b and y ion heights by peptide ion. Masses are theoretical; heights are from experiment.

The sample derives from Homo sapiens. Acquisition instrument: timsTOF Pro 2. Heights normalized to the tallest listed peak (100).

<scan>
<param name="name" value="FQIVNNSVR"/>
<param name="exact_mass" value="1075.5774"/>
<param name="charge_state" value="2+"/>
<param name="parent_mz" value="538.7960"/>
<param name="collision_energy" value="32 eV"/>
<data>
  <peak peak_mz="276.134" I="100.0" assignment="b2"/>
  <peak peak_mz="361.219" I="79.5" assignment="y3"/>
  <peak peak_mz="389.218" I="67.9" assignment="b3"/>
  <peak peak_mz="475.262" I="40.5" assignment="y4"/>
  <peak peak_mz="589.305" I="74.2" assignment="y5"/>
  <peak peak_mz="602.330" I="41.1" assignment="b5"/>
  <peak peak_mz="688.374" I="74.2" assignment="y6"/>
  <peak peak_mz="801.458" I="44.2" assignment="y7"/>
  <peak peak_mz="929.516" I="23.2" assignment="y8"/>
</data>
</scan>

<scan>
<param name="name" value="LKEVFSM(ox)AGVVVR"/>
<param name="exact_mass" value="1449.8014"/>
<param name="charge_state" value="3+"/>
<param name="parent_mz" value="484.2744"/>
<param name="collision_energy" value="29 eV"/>
<data>
  <peak peak_mz="242.186" I="27.8" assignment="b2"/>
  <peak peak_mz="274.187" I="21.1" assignment="y2"/>
  <peak peak_mz="371.229" I="13.0" assignment="b3"/>
  <peak peak_mz="373.256" I="24.8" assignment="y3"/>
  <peak peak_mz="417.729" I="32.3" assignment="y8^2"/>
  <peak peak_mz="426.220" I="43.7" assignment="b7^2"/>
  <peak peak_mz="470.297" I="17.7" assignment="b4"/>
  <peak peak_mz="472.324" I="44.0" assignment="y4"/>
  <peak peak_mz="491.263" I="26.7" assignment="y9^2"/>
  <peak peak_mz="529.346" I="72.7" assignment="y5"/>
  <peak peak_mz="600.383" I="100.0" assignment="y6"/>
  <peak peak_mz="605.318" I="12.1" assignment="y11^2"/>
  <peak peak_mz="617.366" I="19.5" assignment="b5"/>
  <peak peak_mz="669.366" I="15.0" assignment="y12^2"/>
  <peak peak_mz="704.398" I="21.1" assignment="b6"/>
  <peak peak_mz="747.418" I="22.3" assignment="y7"/>
  <peak peak_mz="834.450" I="13.6" assignment="y8"/>
  <peak peak_mz="851.433" I="12.9" assignment="b7"/>
  <peak peak_mz="979.492" I="17.7" assignment="b9"/>
  <peak peak_mz="981.519" I="12.4" assignment="y9"/>
  <peak peak_mz="1080.587" I="1.6" assignment="y10"/>
</data>
</scan>

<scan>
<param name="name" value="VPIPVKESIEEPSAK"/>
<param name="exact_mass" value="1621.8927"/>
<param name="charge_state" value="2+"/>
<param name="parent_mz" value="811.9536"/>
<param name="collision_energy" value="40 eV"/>
<data>
  <peak peak_mz="310.213" I="52.9" assignment="b3"/>
  <peak peak_mz="402.235" I="100.0" assignment="y4"/>
  <peak peak_mz="531.277" I="62.7" assignment="y5"/>
  <peak peak_mz="660.320" I="38.2" assignment="y6"/>
  <peak peak_mz="773.404" I="48.5" assignment="y7"/>
  <peak peak_mz="860.436" I="80.9" assignment="y8"/>
  <peak peak_mz="963.587" I="57.9" assignment="b9"/>
  <peak peak_mz="989.479" I="66.7" assignment="y9"/>
  <peak peak_mz="1117.573" I="55.4" assignment="y10"/>
  <peak peak_mz="1216.642" I="80.9" assignment="y11"/>
  <peak peak_mz="1313.695" I="61.3" assignment="y12"/>
  <peak peak_mz="1405.757" I="35.8" assignment="b13"/>
</data>
</scan>

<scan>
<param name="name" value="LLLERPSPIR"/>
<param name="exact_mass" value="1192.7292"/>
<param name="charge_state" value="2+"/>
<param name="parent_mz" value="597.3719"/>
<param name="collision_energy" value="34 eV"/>
<data>
  <peak peak_mz="569.341" I="95.6" assignment="y5"/>
  <peak peak_mz="625.403" I="100.0" assignment="b5"/>
  <peak peak_mz="722.456" I="37.6" assignment="b6"/>
  <peak peak_mz="809.488" I="51.3" assignment="b7"/>
  <peak peak_mz="906.541" I="38.5" assignment="b8"/>
  <peak peak_mz="1019.625" I="73.4" assignment="b9"/>
  <peak peak_mz="1080.652" I="37.6" assignment="y9"/>
</data>
</scan>

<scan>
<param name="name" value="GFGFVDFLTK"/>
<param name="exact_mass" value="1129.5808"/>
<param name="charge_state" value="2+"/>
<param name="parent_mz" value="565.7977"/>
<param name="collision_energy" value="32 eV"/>
<data>
  <peak peak_mz="248.160" I="97.9" assignment="y2"/>
  <peak peak_mz="262.119" I="97.3" assignment="b3"/>
  <peak peak_mz="361.245" I="100.0" assignment="y3"/>
  <peak peak_mz="508.313" I="67.3" assignment="y4"/>
  <peak peak_mz="623.340" I="68.7" assignment="y5"/>
  <peak peak_mz="722.408" I="81.6" assignment="y6"/>
  <peak peak_mz="869.477" I="61.2" assignment="y7"/>
  <peak peak_mz="926.498" I="65.3" assignment="y8"/>
</data>
</scan>

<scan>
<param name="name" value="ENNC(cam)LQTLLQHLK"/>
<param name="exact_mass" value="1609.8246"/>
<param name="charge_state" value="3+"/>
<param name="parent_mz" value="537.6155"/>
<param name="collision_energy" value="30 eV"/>
<data>
  <peak peak_mz="260.197" I="49.5" assignment="y2"/>
  <peak peak_mz="358.136" I="45.3" assignment="b3"/>
  <peak peak_mz="397.256" I="50.9" assignment="y3"/>
  <peak peak_mz="518.166" I="34.9" assignment="b4"/>
  <peak peak_mz="525.314" I="39.1" assignment="y4"/>
  <peak peak_mz="638.398" I="67.8" assignment="y5"/>
  <peak peak_mz="751.482" I="100.0" assignment="y6"/>
  <peak peak_mz="852.530" I="36.7" assignment="y7"/>
  <peak peak_mz="860.357" I="20.4" assignment="b7"/>
  <peak peak_mz="980.589" I="13.1" assignment="y8"/>
</data>
</scan>

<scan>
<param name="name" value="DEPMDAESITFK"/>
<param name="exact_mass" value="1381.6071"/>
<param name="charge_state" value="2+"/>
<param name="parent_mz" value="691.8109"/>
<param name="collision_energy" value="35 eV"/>
<data>
  <peak peak_mz="395.229" I="51.9" assignment="y3"/>
  <peak peak_mz="595.345" I="96.8" assignment="y5"/>
  <peak peak_mz="724.388" I="28.5" assignment="y6"/>
  <peak peak_mz="788.277" I="88.6" assignment="b7"/>
  <peak peak_mz="795.425" I="81.0" assignment="y7"/>
  <peak peak_mz="875.309" I="100.0" assignment="b8"/>
  <peak peak_mz="910.452" I="68.4" assignment="y8"/>
  <peak peak_mz="1041.492" I="44.9" assignment="y9"/>
  <peak peak_mz="1138.545" I="42.4" assignment="y10"/>
</data>
</scan>

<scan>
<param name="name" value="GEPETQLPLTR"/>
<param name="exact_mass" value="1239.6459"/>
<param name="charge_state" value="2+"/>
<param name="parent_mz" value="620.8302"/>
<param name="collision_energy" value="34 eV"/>
<data>
  <peak peak_mz="284.124" I="62.8" assignment="b3"/>
  <peak peak_mz="413.167" I="71.6" assignment="b4"/>
  <peak peak_mz="486.303" I="90.2" assignment="y4"/>
  <peak peak_mz="514.214" I="100.0" assignment="b5"/>
  <peak peak_mz="599.388" I="88.5" assignment="y5"/>
  <peak peak_mz="642.273" I="48.6" assignment="b6"/>
  <peak peak_mz="727.446" I="69.4" assignment="y6"/>
  <peak peak_mz="755.357" I="60.1" assignment="b7"/>
  <peak peak_mz="828.494" I="82.5" assignment="y7"/>
  <peak peak_mz="957.536" I="29.0" assignment="y8"/>
  <peak peak_mz="1054.589" I="72.1" assignment="y9"/>
</data>
</scan>

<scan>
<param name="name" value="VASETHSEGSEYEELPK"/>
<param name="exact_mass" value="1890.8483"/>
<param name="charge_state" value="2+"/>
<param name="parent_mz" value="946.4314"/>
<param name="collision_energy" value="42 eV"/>
<data>
  <peak peak_mz="244.166" I="99.4" assignment="y2"/>
  <peak peak_mz="486.292" I="99.4" assignment="y4"/>
  <peak peak_mz="488.235" I="100.0" assignment="b5"/>
  <peak peak_mz="625.294" I="85.0" assignment="b6"/>
  <peak peak_mz="712.326" I="91.0" assignment="b7"/>
  <peak peak_mz="778.398" I="42.8" assignment="y6"/>
  <peak peak_mz="841.369" I="69.9" assignment="b8"/>
</data>
</scan>

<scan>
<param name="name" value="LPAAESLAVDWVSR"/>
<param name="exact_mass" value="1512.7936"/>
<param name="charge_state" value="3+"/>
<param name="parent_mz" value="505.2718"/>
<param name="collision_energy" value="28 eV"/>
<data>
  <peak peak_mz="353.218" I="100.0" assignment="b4"/>
  <peak peak_mz="361.219" I="94.5" assignment="y3"/>
  <peak peak_mz="482.261" I="58.9" assignment="b5"/>
  <peak peak_mz="547.299" I="96.6" assignment="y4"/>
  <peak peak_mz="662.326" I="69.9" assignment="y5"/>
  <peak peak_mz="682.377" I="63.0" assignment="b7"/>
  <peak peak_mz="753.414" I="89.7" assignment="b8"/>
  <peak peak_mz="832.431" I="53.4" assignment="y7"/>
  <peak peak_mz="967.509" I="41.1" assignment="b10"/>
</data>
</scan>